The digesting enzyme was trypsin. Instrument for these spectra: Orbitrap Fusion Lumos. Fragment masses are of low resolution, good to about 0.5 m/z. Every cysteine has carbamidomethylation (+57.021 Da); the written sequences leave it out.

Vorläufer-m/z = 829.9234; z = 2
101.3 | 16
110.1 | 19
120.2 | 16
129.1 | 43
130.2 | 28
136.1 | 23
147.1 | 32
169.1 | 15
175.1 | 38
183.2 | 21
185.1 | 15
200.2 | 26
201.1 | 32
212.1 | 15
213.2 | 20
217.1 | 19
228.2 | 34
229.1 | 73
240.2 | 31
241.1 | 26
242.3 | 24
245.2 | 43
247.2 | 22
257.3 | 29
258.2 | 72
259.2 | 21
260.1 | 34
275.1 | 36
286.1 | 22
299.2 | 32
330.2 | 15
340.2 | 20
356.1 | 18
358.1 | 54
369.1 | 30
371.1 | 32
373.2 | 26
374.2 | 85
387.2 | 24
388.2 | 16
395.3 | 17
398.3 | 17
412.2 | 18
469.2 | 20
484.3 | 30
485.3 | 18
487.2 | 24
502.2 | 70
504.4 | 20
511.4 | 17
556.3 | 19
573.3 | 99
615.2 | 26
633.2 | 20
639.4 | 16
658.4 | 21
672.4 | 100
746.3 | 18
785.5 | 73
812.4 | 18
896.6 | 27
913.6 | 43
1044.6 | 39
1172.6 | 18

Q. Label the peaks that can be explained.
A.
mz,ion
147.1,y1 +K
275.1,y2 +Q
374.2,y3 +V
502.2,y4 +Q
573.3,y5 +A
672.4,y6 +V
785.5,y7 +I
913.6,y8 +Q
1044.6,y9 +M
1172.6,y10 +Q
229.1,b2 +ID
358.1,b3 +E
487.2,b4 +E
615.2,b5 +Q
746.3,b6 +M
129.1,y1-H2O
258.2,y2-NH3
356.1,y3-H2O
484.3,y4-H2O
556.3,y5-NH3
469.2,b4-H2O
201.1,a2
330.2,a3

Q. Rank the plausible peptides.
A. IDEEQMQIVAQVQK
Probability: 0.99
Lower-ranked matches: nothing close

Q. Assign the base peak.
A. The peak at m/z 672.4 is y6: the last 6 residues (VAQVQK), charge 1+.

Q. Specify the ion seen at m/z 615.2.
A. m/z 615.2 is b5: the first 5 residues (IDEEQ), charge 1+.